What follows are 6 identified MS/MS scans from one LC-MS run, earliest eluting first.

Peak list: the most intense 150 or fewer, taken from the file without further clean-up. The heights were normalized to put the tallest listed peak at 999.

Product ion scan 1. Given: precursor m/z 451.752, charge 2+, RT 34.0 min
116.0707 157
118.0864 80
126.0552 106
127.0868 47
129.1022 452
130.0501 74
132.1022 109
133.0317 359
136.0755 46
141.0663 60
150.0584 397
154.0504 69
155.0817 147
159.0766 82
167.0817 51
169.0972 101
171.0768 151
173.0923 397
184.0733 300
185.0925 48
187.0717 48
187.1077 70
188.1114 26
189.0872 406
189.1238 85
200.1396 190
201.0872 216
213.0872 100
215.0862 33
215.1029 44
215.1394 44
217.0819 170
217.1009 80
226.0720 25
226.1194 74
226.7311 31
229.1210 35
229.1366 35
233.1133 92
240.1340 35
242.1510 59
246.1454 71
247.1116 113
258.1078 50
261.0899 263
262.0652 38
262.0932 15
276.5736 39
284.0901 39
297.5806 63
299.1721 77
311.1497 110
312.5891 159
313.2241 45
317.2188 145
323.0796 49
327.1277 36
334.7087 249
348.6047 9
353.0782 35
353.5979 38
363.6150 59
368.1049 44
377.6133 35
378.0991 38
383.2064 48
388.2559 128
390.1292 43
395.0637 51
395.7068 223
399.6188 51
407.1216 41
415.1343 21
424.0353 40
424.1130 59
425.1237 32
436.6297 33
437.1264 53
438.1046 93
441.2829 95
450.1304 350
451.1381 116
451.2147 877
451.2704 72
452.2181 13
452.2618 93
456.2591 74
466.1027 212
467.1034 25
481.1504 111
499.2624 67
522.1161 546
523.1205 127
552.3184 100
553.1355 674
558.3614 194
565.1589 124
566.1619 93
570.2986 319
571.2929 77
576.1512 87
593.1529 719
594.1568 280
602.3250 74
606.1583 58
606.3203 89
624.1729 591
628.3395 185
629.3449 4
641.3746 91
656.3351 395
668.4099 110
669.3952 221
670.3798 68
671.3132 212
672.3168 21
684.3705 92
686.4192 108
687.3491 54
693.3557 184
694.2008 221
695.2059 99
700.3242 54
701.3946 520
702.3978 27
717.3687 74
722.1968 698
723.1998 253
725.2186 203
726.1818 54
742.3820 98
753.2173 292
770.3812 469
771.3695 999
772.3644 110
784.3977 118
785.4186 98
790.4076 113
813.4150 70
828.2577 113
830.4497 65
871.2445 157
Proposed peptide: SEQGLAKAV [0.90]
Calculated monoisotopic mass: 901.4869 Da
Bonds covered: 6 of 8
Stretches of unproven order: S1-E2, G4-L5
Matched peaks: 118.0864 is y1, 189.0872 is a2, 189.1238 is y2, 217.0819 is b2, 317.2188 is y3, 327.1277 is b3-H2O, 388.2559 is y4, 558.3614 is y6, 669.3952 is y7-NH3, 686.4192 is y7, 785.4186 is b8

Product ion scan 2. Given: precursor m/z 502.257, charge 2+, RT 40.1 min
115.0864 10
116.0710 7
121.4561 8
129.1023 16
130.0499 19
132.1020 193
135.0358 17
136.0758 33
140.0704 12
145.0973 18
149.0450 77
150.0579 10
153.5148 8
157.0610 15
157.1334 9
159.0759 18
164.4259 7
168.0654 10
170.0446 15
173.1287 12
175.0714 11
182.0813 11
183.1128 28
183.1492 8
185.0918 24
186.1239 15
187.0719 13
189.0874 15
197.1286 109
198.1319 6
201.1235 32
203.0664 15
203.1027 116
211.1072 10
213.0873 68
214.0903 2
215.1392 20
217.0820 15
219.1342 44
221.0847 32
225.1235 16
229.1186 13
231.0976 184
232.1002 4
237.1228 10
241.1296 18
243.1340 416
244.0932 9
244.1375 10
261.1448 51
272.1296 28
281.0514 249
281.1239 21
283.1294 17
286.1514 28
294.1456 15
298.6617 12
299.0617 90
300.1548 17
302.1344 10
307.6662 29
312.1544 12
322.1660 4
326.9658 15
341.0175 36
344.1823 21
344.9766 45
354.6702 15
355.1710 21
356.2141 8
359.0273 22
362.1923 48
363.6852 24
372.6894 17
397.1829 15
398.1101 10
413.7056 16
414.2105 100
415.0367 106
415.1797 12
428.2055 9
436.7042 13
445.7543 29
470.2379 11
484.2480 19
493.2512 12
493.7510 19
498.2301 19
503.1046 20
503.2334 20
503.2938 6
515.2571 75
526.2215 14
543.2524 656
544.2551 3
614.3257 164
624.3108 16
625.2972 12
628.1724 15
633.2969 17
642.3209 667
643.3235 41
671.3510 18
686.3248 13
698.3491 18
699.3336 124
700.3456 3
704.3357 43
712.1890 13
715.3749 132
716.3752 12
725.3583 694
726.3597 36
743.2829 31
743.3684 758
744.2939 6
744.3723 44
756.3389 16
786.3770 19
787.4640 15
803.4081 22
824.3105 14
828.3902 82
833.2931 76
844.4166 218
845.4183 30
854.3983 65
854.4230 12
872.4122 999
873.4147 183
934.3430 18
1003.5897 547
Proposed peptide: REQEVTEL [0.98]
Calculated monoisotopic mass: 1002.4982 Da
Bonds covered: 6 of 7
Stretches of unproven order: R1-E2
Matched peaks: 132.1020 is y1, 173.1287 is internal VT-CO, 183.1128 is internal VT-H2O, 201.1235 is internal VT, 203.1027 is internal TE-CO, 211.1072 is internal EV-H2O, 213.0873 is internal TE-H2O, 214.0903 is internal TE-H2O 13C, 229.1186 is internal EV, 231.0976 is internal TE, 232.1002 is internal TE 13C, 243.1340 is y2-H2O, 244.1375 is y2-H2O 13C, 261.1448 is y2, 272.1296 is b4++, 286.1514 is b2, 344.1823 is y3-H2O, 362.1923 is y3, 397.1829 is b3-NH3, 414.2105 is b3, 493.2512 is parent-H2O++, 515.2571 is a4, 526.2215 is b4-NH3, 543.2524 is b4, 544.2551 is b4 13C, 614.3257 is a5, 624.3108 is b5-H2O, 625.2972 is b5-NH3, 642.3209 is b5, 643.3235 is b5 13C, 700.3456 is y6-H2O, 715.3749 is a6, 716.3752 is a6 13C, 725.3583 is b6-H2O, 726.3597 is b6-H2O 13C, 743.3684 is b6, 744.3723 is b6 13C, 844.4166 is a7, 845.4183 is a7 13C, 854.3983 is b7-H2O, 872.4122 is b7, 873.4147 is b7 13C

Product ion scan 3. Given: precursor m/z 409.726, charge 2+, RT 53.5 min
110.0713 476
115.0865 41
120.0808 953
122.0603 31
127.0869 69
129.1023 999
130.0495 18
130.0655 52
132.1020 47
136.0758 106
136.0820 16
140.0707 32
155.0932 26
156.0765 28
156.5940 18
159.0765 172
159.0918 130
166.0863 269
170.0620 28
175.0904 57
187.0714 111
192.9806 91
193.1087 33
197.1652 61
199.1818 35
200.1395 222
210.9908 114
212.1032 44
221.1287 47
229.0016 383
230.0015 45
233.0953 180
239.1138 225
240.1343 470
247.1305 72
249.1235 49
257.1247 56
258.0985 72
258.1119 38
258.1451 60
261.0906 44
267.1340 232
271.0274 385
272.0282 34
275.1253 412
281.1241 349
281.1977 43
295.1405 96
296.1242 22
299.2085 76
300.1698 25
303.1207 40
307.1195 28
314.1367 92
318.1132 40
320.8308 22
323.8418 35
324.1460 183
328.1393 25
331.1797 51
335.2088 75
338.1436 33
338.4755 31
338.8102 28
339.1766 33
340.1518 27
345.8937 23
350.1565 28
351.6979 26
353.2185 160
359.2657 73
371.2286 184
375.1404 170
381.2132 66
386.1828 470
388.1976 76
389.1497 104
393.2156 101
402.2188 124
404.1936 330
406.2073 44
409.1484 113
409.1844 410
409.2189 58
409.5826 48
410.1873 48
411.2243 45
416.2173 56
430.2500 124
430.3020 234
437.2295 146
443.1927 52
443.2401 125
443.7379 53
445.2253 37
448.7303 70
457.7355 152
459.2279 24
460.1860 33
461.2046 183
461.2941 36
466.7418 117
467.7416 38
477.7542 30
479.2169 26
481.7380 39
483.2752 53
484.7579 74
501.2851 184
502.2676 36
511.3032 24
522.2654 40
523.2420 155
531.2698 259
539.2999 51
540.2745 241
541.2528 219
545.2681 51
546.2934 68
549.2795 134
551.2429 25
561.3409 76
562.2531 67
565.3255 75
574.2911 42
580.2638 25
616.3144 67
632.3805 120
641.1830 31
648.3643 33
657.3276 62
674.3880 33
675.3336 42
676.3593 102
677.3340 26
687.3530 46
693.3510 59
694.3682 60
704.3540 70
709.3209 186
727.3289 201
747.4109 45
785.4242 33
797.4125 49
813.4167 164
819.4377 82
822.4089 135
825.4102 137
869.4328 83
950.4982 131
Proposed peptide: ADAMAKVL [0.90]
Calculated monoisotopic mass: 817.4368 Da
Bonds covered: 6 of 7
Stretches of unproven order: K6-V7
Matched peaks: 132.1020 is y1, 159.0765 is a2, 187.0714 is b2, 258.1119 is b3, 359.2657 is y3, 389.1497 is b4, 430.3020 is y4, 460.1860 is b5, 561.3409 is y5, 632.3805 is y6, 687.3530 is b7, 747.4109 is y7
Another precursor seems to contribute: MEKIWHHTF, charge 3, m/z 410.20; its peaks: 166.0863 is y1, 261.0906 is b2, 267.1340 is y2, 404.1936 is y3, 502.2676 is b4, 541.2528 is y4, 727.3289 is y5, 825.4102 is b6

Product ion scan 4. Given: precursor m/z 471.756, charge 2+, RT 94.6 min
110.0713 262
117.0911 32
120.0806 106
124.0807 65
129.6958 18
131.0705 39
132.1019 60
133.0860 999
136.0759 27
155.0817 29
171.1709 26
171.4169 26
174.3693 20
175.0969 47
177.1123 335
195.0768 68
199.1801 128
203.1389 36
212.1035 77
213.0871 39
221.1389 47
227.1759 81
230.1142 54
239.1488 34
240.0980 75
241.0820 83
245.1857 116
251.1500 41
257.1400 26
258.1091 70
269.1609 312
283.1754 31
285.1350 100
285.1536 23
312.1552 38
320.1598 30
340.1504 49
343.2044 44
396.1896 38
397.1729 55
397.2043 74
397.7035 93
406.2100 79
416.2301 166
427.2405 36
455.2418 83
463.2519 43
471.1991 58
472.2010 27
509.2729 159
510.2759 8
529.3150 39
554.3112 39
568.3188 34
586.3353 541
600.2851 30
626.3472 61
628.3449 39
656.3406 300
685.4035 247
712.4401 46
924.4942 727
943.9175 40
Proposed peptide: QEVGLFHL [0.99]
Calculated monoisotopic mass: 941.4971 Da
Bonds covered: 6 of 7
Stretches of unproven order: Q1-E2
Matched peaks: 110.0713 is immonium H, 120.0806 is immonium F, 132.1019 is y1, 230.1142 is a2, 240.0980 is b2-H2O, 241.0820 is b2-NH3, 251.1500 is y2-H2O, 257.1400 is internal FH-CO, 258.1091 is b2, 269.1609 is y2, 285.1350 is internal FH, 340.1504 is b3-NH3, 343.2044 is y6++, 396.1896 is b4-H2O, 397.1729 is b4-NH3, 397.2043 is b7-H2O++, 406.2100 is b7++, 416.2301 is y3, 455.2418 is internal GLFH, 509.2729 is b5-H2O, 510.2759 is b5-H2O 13C, 529.3150 is y4, 586.3353 is y5, 656.3406 is b6-H2O, 685.4035 is y6

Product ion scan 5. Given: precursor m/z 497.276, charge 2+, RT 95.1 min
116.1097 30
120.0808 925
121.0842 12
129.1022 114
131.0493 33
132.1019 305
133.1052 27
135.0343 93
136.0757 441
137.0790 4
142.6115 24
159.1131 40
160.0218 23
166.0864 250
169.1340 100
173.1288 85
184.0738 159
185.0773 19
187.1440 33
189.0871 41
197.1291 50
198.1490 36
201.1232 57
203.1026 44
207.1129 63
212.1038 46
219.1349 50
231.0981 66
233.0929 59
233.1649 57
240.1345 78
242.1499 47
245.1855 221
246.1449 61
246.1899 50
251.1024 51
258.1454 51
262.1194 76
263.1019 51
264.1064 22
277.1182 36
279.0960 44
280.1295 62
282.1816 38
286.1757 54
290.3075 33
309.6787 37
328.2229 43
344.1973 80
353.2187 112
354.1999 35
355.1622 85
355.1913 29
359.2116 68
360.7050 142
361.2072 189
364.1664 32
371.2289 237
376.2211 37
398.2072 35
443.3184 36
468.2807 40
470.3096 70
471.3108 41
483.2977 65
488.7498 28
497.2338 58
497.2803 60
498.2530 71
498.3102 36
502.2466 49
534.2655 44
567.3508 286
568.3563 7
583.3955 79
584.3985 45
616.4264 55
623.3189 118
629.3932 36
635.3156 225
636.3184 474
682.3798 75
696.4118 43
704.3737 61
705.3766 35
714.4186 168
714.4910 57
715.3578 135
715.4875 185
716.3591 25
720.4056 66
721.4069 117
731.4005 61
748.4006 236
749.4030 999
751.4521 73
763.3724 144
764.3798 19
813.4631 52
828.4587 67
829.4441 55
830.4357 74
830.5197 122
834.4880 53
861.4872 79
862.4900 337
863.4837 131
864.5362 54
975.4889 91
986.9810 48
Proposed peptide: KEIPVFNF [0.99]
Calculated monoisotopic mass: 992.5331 Da
Bonds covered: 6 of 7
Stretches of unproven order: K1-E2
Matched peaks: 120.0808 is immonium F, 121.0842 is immonium F 13C, 166.0864 is y1, 240.1345 is b2-H2O, 258.1454 is b2, 262.1194 is y2-H2O, 263.1019 is y2-NH3, 264.1064 is y2-NH3 13C, 280.1295 is y2, 344.1973 is internal PVF, 353.2187 is b3-H2O, 354.1999 is b3-NH3, 371.2289 is b3, 468.2807 is b4, 567.3508 is b5, 568.3563 is b5 13C, 623.3189 is y5, 696.4118 is b6-H2O, 714.4186 is b6, 828.4587 is b7
Another precursor seems to contribute: YDVRTILL, charge 2, m/z 496.79; its peaks: 132.1019 is y1, 245.1855 is y2, 279.0960 is b2, 534.2655 is b4, 635.3156 is b5, 714.4910 is y6, 748.4006 is b6, 861.4872 is b7

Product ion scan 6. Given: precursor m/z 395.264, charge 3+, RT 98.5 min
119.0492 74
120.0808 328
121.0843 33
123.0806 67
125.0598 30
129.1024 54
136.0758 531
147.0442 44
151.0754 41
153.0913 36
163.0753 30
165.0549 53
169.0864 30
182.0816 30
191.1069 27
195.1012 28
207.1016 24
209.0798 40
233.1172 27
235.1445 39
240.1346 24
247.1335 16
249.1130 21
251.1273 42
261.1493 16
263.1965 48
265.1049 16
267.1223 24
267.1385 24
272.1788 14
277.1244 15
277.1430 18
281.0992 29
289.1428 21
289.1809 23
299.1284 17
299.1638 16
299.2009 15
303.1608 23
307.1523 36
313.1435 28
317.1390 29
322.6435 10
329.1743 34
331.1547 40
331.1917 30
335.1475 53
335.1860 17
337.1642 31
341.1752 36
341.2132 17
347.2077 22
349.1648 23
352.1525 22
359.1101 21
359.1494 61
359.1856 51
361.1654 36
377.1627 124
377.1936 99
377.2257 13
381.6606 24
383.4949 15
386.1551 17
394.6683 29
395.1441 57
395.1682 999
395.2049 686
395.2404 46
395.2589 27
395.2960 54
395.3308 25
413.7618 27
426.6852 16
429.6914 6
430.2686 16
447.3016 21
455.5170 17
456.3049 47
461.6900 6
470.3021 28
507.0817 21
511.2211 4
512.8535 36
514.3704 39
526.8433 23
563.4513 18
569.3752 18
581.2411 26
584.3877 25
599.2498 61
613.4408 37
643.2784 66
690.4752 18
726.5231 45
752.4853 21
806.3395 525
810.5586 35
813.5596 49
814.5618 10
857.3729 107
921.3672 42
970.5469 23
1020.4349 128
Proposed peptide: LEKSLVRLLL [0.90]
Calculated monoisotopic mass: 1182.7700 Da
Bonds covered: 7 of 9
Stretches of unproven order: L1-K3
Matched peaks: 413.7618 is b7++, 470.3021 is b8++, 514.3704 is y4, 526.8433 is b9++, 613.4408 is y5, 726.5231 is y6, 813.5596 is y7, 814.5618 is y7 13C

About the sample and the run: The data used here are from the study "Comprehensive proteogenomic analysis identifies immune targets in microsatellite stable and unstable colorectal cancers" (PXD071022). Organism(s): Homo sapiens. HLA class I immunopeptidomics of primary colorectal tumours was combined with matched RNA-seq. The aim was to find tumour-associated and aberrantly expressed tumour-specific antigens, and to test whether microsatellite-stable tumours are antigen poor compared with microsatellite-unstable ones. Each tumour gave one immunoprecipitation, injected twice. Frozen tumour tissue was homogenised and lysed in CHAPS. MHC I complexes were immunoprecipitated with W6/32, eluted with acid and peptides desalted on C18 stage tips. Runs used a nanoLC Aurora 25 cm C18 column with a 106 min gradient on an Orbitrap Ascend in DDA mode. Conditions of this sample: material: primary tumor tissue (large intestine); clinical group: colorectal adenocarcinoma; extract: HLA class I peptides (W6/32 immunoprecipitation). The workflow contained no protease digestion step. The instrument was Orbitrap Ascend.